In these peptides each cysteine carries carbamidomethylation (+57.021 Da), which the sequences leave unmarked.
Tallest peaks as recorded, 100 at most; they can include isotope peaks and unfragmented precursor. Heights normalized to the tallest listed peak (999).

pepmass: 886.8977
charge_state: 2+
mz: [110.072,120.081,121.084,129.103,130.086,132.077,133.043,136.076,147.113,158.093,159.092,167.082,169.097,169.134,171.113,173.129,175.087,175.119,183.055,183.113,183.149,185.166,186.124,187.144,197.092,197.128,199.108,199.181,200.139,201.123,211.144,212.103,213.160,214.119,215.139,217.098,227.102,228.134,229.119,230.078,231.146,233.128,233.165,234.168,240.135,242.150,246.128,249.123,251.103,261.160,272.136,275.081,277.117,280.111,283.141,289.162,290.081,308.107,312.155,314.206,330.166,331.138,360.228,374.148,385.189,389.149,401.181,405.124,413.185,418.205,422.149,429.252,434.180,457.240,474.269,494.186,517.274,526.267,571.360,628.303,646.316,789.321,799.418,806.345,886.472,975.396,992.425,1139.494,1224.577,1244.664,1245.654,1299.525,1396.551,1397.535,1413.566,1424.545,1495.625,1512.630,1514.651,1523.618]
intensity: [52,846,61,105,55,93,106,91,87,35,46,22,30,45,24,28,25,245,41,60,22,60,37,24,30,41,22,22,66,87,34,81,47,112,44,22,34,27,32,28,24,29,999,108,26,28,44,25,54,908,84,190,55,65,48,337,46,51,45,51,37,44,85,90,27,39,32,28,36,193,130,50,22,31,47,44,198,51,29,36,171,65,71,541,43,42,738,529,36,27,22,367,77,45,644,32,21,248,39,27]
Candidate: FLVNCFWCEVENR
Assignment confidence: 99%
Not ruled out: n/a
Mods: only the fixed ones
Chemical formula: C79H113N21O22S2
Intensity explained: 79%
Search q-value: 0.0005
Measured neutral mass: 1771.781 Da
Order not fixed by the main ion series: F1-L2
Fragment ions: 120.081 = F immonium, 121.084 = F immonium isotope, 133.043 = C(cam) immonium, 158.093 = y_1-NH3+, 159.092 = W immonium, 175.119 = y_1+, 185.166 = internal-LV-CO, 186.124 = internal-VN-CO, 201.123 = internal-EV-CO, 213.160 = internal-LV, 214.119 = internal-VN, 229.119 = internal-EV, 233.165 = a_2+, 234.168 = a_2+ isotope, 261.160 = b_2+, 272.136 = y_2-NH3+, 275.081 = internal-NC, 280.111 = internal-CF-CO, 289.162 = y_2+, 290.081 = internal-CE, 308.107 = internal-CF, 360.228 = b_3+, 374.148 = internal-VNC, 389.149 = internal-CEV, 401.181 = y_3-NH3+, 418.205 = y_3+, 422.149 = internal-NCF, 457.240 = b_4-NH3+, 474.269 = b_4+, 494.186 = internal-CFW, 517.274 = y_4+, 628.303 = y_5-H2O+, 646.316 = y_5+, 789.321 = y_6-NH3+, 806.345 = y_6+, 975.396 = y_7-NH3+, 992.425 = y_7+, 1139.494 = y_8+, 1299.525 = y_9+, 1396.551 = y_10-NH3+, 1413.566 = y_10+, 1512.630 = y_11+

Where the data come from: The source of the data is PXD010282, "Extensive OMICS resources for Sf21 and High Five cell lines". The study covers Spodoptera frugiperda and Trichoplusia ni. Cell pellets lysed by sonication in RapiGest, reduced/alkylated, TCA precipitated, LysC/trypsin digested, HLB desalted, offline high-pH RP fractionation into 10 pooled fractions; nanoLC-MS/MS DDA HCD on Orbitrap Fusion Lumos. Recorded for this sample: strain: Sf21; material: cells; extract: tryptic peptides, high pH reversed-phase prefractionated; method: MaxQuant Andromeda peak list, HCD FTMS. Protein cleavage by trypsin. Processing: isotope clusters collapsed and converted to charge 1; other peaks left as measured.